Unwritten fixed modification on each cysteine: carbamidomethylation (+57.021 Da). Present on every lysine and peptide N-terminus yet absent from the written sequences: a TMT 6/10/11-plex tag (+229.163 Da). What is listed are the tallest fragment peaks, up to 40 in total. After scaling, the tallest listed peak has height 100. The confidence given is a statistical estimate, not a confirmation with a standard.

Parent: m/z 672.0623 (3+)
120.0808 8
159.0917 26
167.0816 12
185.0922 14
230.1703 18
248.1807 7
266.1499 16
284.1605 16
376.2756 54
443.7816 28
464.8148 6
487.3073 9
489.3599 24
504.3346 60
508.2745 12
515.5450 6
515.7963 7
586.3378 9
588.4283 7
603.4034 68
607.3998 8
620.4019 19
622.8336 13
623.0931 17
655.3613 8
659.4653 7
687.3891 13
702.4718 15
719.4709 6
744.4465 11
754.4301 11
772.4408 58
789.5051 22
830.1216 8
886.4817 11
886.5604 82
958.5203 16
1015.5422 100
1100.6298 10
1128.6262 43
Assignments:
| m/z | ion |
|---|---|
| 376.2756 | y1+ |
| 504.3346 | y2+ |
| 603.4034 | y3+ |
| 702.4718 | y4+ |
| 789.5051 | y5+ |
| 886.5604 | y6+ |
| 443.7816 | y6++ |
| 586.3378 | b3+ |
| 772.4408 | b5+ |
| 958.5203 | b6+ |
| 1015.5422 | b7+ |
| 1128.6262 | b8+ |
| 487.3073 | y2-NH3+ |
| 655.3613 | b4-H2O+ |
| 754.4301 | b5-H2O+ |
| 744.4465 | a5+ |
| 1100.6298 | a8+ |
| 167.0816 | internal PS-H2O |
| 185.0922 | internal PS |
| 266.1499 | internal PSV-H2O |
| 284.1605 | internal PSV |
| 159.0917 | immonium W |
| 230.1703 | whole tag |
Proposed sequence: VQESVWGLPSVVQK
Est. probability: 99%
Next best: none close
Share of listed intensity explained: 80%; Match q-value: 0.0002; Measured neutral mass: 2013.165 Da; Stretches of unproven order: V1-E3, S4-V5

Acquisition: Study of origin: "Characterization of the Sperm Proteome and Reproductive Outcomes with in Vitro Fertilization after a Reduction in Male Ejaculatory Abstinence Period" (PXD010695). The sample was obtained from Homo sapiens. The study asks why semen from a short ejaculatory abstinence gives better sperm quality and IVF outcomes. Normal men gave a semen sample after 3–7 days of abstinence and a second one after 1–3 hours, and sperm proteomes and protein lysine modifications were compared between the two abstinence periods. Sample details: material: sperm from semen; clinical group: normal. Protein digestion was performed with trypsin. Mass spectrometer Orbitrap Fusion, fragmentation HCD.